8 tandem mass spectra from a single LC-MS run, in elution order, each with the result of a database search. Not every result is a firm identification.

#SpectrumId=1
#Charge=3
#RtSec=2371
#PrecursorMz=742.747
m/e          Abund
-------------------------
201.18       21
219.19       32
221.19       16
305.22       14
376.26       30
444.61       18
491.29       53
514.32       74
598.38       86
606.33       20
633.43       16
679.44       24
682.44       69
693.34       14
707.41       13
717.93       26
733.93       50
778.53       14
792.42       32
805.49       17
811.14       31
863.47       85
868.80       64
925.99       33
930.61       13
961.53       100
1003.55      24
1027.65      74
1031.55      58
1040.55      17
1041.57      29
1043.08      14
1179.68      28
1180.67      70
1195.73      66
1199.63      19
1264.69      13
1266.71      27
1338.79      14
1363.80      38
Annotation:
930.61,y5
1027.65,y6
514.32,y6^2
1195.73,y8
598.38,y8^2
1266.71,y9
1363.80,y10
682.44,y10^2
717.93,y11^2
811.14,y13^2
868.80,y14^2
925.99,y15^2
376.26,b1
491.29,b2
606.33,b3
693.34,b4
792.42,b5
863.47,b6
1031.55,b8
1199.63,b10
1003.55,a8
Leading candidate: (+304.21)-AN(+0.98)DSVAPAPAPPERPK(+304.21)
Estimated confidence: very high, 99%
Monoisotopic mass: 2225.2266 Da; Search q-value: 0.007; From protein: Selenoprotein H (VIT_04s0008g02590, D7SU28); Protein's organism: Vitis vinifera

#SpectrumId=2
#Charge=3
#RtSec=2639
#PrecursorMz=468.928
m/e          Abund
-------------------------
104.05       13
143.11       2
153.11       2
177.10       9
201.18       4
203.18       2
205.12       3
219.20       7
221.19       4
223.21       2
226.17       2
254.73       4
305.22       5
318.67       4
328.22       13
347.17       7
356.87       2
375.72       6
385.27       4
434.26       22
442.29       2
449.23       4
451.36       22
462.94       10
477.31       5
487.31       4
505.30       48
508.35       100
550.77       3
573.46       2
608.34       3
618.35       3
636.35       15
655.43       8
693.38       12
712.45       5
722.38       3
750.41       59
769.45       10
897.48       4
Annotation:
451.36,y1
508.35,y2
254.73,y2^2
655.43,y3
328.22,y3^2
712.45,y4
356.87,y4^2
769.45,y5
385.27,y5^2
434.26,b1
505.30,b2
636.35,b3
693.38,b4
347.17,b4^2
750.41,b5
375.72,b5^2
897.48,b6
449.23,b6^2
487.31,b2-18
618.35,b3-18
608.34,a3
462.94,prec-18^3
104.05,immonium M
Leading candidate: (+304.21)-EAMGGFGK(+304.21)
Estimated confidence: very high, 99%
Monoisotopic mass: 1403.7692 Da; From protein: Sde2 N-terminal ubiquitin domain-containing protein (VitviT2T_023770, A0ABY9DEM8); Protein's organism: Vitis vinifera

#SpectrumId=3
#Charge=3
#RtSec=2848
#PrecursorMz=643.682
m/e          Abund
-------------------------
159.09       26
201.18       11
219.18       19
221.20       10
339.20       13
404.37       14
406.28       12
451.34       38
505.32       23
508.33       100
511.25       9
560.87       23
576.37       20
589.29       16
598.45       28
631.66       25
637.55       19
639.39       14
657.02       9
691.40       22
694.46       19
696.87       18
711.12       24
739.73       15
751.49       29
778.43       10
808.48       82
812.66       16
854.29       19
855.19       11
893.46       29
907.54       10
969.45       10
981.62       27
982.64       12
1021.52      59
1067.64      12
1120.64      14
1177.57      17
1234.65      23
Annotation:
451.34,y1
508.33,y2
694.46,y3
751.49,y4
808.48,y5
907.54,y6
406.28,b1
505.32,b2
576.37,b3
691.40,b4
778.43,b5
893.46,b6
1021.52,b7
511.25,b7^2
1120.64,b8
560.87,b8^2
1177.57,b9
589.29,b9^2
1234.65,b10
711.12,b11^2
739.73,b12^2
637.55,prec-18^3
159.09,immonium W
Leading candidate: (+304.21)-TVADSDQVGGWGK(+304.21) via the M+1 peak
Estimated confidence: very high, 99%
Monoisotopic mass: 1927.0261 Da

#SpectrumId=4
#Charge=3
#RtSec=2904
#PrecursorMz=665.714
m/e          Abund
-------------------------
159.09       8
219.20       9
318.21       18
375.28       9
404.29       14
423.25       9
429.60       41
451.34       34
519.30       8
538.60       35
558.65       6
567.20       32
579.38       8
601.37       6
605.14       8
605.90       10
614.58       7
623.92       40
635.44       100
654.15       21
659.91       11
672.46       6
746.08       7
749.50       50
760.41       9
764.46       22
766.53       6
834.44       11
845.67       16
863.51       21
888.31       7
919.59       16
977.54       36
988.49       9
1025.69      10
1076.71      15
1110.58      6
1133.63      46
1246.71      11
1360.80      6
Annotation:
451.34,y1
635.44,y3
318.21,y3^2
749.50,y4
375.28,y4^2
919.59,y6
404.29,b1
519.30,b2
764.46,b5
863.51,b6
977.54,b7
1076.71,b8
1133.63,b9
1246.71,b10
623.92,b10^2
1360.80,b11
538.60,b8^2 or y2
567.20,y8^2 or b9^2
659.91,prec-18^3
Leading candidate: (+304.21)-VN(+0.98)GSTVNVGINPSK(+304.21)
Estimated confidence: very high, 98%
Monoisotopic mass: 1994.1258 Da; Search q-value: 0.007

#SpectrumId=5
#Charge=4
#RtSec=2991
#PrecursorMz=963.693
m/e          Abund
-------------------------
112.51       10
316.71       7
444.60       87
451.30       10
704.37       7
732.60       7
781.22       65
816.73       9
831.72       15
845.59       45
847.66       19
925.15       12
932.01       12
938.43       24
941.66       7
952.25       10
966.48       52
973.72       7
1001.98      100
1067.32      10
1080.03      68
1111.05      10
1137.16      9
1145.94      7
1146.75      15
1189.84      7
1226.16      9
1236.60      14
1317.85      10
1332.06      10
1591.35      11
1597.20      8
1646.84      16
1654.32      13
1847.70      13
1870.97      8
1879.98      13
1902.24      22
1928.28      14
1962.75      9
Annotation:
816.73,y13^2
845.59,y14^2
938.43,y16^2
966.48,y17^2
1001.98,y18^2
1080.03,y20^2
925.15,b14^2
1146.75,y8-17
1317.85,y10-18
941.66,y26-18^3
781.22,y12^2 or b11^2
Leading candidate: (+304.21)-DYANNEN(+0.98)SFSNMGVAGGQGAPEDGEGGK(+304.21)PSER via the M+1 peak
Estimated confidence: very low, 25%
Alternatives: (+304.21)-DYAN(+0.98)NENSFSNMGVAGGQGAPEDGEGGK(+304.21)PSER via the M+1 peak [very low, 15%]; (+304.21)-DYANN(+0.98)ENSFSNMGVAGGQGAPEDGEGGK(+304.21)PSER via the M+1 peak [very low, 15%]; (+304.21)-DYANNENSFSN(+0.98)MGVAGGQGAPEDGEGGK(+304.21)PSER via the M+1 peak [very low, 15%]; something unlisted [very low, 30%]

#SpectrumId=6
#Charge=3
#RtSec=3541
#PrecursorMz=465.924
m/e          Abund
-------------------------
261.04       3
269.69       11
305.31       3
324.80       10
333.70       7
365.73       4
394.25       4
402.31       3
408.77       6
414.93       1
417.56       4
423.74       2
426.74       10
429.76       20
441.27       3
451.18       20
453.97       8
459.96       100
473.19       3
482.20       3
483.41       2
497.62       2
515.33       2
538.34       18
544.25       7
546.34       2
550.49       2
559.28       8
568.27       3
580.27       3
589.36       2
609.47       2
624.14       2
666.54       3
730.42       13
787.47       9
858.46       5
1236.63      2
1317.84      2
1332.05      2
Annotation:
451.18,y1
538.34,y2
269.69,y2^2
609.47,y3
305.31,y3^2
666.54,y4
333.70,y4^2
426.74,y5^2
568.27,y8^2
261.04,b2
544.25,b5
730.42,b6
365.73,b6^2
787.47,b7
394.25,b7^2
858.46,b8
429.76,b8^2
473.19,b9^2
324.80,y4-18^2
559.28,y8-18^2
459.96,prec-18^3
Leading candidate: MEGLLWGASK(+304.21)
Estimated confidence: very high, 99%
Monoisotopic mass: 1394.7535 Da

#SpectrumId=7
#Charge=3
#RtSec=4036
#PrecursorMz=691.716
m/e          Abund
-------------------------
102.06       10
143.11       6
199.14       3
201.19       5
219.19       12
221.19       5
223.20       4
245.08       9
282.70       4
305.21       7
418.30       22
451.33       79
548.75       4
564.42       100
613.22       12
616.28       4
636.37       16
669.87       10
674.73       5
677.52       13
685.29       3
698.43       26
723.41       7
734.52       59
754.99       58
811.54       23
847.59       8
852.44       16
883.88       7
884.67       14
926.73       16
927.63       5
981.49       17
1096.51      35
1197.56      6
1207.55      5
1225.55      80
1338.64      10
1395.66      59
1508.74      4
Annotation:
451.33,y1
564.42,y2
282.70,y2^2
677.52,y3
734.52,y4
1096.51,b7
548.75,b7^2
1338.64,b9
669.87,b9^2
1395.66,b10
698.43,b10^2
1508.74,b11
754.99,b11^2
811.54,b12^2
Leading candidate: (+304.21)-C(+45.99)EEVDVALEGIIK(+304.21) via the M+1 peak
Estimated confidence: high, 85%
Alternatives: something unlisted [very low, 15%]
Monoisotopic mass: 2071.1155 Da

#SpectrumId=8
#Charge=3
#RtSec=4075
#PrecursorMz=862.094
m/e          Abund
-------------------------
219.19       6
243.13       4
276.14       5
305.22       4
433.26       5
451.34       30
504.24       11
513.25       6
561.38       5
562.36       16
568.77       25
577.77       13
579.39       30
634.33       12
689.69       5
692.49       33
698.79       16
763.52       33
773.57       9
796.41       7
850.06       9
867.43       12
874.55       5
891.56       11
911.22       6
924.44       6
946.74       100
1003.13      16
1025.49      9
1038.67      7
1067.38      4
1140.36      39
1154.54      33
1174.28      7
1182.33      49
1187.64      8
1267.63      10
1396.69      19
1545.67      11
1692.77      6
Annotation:
451.34,y1
579.39,y2
692.49,y3
763.52,y4
891.56,y5
1038.67,y6
1187.64,y7
433.26,b1
796.41,b4
867.43,b5
924.44,b6
1025.49,b7
513.25,b7^2
1154.54,b8
577.77,b8^2
1267.63,b9
634.33,b9^2
1396.69,b10
698.79,b10^2
1545.67,b11
773.57,b11^2
1692.77,b12
911.22,b13^2
946.74,b14^2
1003.13,b15^2
561.38,y2-18
874.55,y5-17
850.06,y12-18^2
568.77,b8-18^2
689.69,b10-18^2
562.36,b2-18 or y2-17
Leading candidate: (+304.21)-QM(+15.99)DTAGTELEC(+45.99)FQALQK(+304.21) via the M+1 peak
Estimated confidence: very high, 99%
Monoisotopic mass: 2582.2640 Da

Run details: Source organism: Vitis vinifera. Sample conditions: strain: 41B embryogenic cell line; material: nuclei of embryogenic suspension cells; medium: half-strength MS medium with glycerol, maltose and naphthoxyacetic acid; extract: NaCl fraction (nucleosolic proteins); itraq mix: wild type (4 channels) and VvMSA-RNAi (4 channels). The peptides result from digestion with trypsin. Run on LTQ Orbitrap Velos. Low-resolution MS/MS; allow 0.5 m/z on fragment masses.